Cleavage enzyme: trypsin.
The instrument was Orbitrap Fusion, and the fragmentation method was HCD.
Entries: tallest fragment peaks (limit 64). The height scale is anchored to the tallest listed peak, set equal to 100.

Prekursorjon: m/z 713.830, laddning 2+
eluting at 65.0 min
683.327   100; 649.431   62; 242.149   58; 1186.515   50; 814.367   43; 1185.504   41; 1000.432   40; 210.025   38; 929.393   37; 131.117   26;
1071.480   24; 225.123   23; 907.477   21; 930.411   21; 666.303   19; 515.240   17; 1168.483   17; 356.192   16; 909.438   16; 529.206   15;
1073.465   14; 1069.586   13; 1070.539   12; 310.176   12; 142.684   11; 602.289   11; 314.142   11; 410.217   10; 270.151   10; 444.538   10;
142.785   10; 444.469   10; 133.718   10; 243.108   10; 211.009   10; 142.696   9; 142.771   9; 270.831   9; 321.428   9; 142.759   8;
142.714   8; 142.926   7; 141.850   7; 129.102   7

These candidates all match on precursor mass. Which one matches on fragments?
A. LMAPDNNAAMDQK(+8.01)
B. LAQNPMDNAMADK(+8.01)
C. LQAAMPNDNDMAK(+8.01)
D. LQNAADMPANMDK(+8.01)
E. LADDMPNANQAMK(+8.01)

Choose D, LQNAADMPANMDK(+8.01). Per candidate, the matched b and y ions number 0 for A, 2 for B, 2 for C, 9 for D and 0 for E.

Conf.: 99%
Peak annotations: 225.12 (b2-NH3), 242.15 (b2), 243.11 (int QN), 270.15 (y2), 356.19 (b3), 515.24 (y4), 529.21 (int PANMD), 666.30 (y6-NH3), 683.33 (y6), 814.37 (y7), 929.39 (y8), 1000.43 (y9), 1168.48 (y11-NH3), 1185.50 (y11), 1186.52 (y11 13C)